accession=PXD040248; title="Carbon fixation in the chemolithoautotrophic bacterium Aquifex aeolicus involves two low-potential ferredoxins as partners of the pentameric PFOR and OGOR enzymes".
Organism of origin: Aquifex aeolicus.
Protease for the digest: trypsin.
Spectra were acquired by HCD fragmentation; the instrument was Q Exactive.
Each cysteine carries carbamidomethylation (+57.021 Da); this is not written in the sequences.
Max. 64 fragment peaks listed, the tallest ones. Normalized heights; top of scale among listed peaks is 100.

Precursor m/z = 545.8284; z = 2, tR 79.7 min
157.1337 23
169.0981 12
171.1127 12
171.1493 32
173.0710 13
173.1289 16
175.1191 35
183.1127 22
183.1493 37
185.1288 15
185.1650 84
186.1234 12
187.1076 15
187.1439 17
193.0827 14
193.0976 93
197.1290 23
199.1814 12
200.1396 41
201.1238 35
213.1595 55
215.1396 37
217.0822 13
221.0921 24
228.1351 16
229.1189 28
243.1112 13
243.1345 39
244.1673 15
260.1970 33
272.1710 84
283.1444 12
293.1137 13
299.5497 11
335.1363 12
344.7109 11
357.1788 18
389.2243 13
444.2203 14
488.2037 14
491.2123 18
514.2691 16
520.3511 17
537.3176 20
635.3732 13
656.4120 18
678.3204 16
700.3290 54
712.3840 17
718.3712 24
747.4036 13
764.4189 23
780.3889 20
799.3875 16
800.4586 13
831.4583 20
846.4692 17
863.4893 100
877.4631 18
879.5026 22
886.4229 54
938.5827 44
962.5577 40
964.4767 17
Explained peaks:
  260.1970 y2+
  520.3511 y4+
  635.3732 y5+
  764.4189 y6+
  863.4893 y7+
  962.5577 y8+
  718.3712 b6+
  831.4583 b7+
  747.4036 y6-NH3+
  846.4692 y7-NH3+
  537.3176 precursor-NH3++
Best candidate: KVVEDFILK
Estimated probability: 99%
Could also be: none found
Mods: none
Monoisotopic mass: 1089.6434 Da
Error: -1.1 ppm
Backbone bonds with an ion: 7 of 8
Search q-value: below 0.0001
Protein's organism: Aquifex aeolicus
Residues the ladder does not order: L8-K9